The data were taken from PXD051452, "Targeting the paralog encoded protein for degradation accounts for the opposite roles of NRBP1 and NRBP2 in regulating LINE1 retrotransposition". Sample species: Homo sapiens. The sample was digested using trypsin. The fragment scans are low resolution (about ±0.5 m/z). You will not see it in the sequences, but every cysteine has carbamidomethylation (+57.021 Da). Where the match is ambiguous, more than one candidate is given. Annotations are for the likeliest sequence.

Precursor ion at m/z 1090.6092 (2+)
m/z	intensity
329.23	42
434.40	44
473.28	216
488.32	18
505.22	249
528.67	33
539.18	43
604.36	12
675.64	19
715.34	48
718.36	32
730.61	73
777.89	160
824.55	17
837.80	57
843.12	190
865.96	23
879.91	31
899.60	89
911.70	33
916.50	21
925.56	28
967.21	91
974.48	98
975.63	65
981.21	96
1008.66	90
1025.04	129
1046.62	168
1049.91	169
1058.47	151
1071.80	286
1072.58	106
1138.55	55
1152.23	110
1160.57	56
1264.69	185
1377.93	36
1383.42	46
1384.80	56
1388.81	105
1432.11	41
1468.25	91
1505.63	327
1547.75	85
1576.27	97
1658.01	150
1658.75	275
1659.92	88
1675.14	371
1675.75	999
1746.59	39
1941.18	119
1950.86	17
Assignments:
* 505.22 = y5+
* 916.50 = y9+
* 1384.80 = y13+
* 1264.69 = b11+
* 1505.63 = b13+ +QL
* 1675.75 = b15+ +AV
* 1950.86 = b18+ +AM[Oxidation]G
* 1658.01 = b15-H2O+
* 1658.75 = b15-NH3+
* 1659.92 = b15-NH3+ isotope
Assignment: ILVQQTLNILQQLAVAM[Oxidation]GPN
Match confidence: likely, 70%
Alternatives: something else [unlikely, 30%]
Neutral mass: 2179.204 Da